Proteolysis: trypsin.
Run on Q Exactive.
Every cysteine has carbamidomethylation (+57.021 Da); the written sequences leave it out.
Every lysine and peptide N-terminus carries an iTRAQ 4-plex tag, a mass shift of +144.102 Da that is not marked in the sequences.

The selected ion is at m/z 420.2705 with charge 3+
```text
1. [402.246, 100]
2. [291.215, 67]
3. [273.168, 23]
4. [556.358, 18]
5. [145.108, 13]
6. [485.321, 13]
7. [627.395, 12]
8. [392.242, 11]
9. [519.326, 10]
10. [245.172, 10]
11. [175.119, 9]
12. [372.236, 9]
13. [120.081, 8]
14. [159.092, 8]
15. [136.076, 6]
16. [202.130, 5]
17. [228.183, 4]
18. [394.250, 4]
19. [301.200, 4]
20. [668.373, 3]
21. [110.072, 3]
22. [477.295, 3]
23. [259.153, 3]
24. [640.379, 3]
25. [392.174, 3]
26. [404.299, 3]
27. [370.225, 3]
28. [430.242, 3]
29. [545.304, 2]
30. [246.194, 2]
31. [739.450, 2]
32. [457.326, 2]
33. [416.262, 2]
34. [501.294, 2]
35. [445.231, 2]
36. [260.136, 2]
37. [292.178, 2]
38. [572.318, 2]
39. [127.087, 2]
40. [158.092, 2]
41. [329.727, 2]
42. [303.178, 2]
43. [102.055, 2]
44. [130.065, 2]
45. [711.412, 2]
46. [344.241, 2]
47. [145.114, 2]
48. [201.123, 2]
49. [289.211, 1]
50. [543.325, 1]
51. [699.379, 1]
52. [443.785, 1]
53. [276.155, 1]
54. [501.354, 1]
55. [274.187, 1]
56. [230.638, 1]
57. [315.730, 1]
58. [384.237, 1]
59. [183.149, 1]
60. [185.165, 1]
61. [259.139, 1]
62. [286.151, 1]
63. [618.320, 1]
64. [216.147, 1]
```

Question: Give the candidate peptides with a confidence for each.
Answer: QVLAAIVEK
Est. probability: 0.99

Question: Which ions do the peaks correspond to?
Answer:
imm(E)	102.06
intact tag	145.11
a1	245.17
b1	273.17
y1-NH3	274.19
y1	291.22
a2	344.24
b2	372.24
y2-H2O	402.25
a3	457.33
b3	485.32
y3	519.33
b4	556.36
b5	627.40

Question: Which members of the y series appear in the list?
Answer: y1 and y3.

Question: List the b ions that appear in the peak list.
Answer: b1, b2, b3, b4 and b5.

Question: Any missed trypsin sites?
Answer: Missed cleavages: none.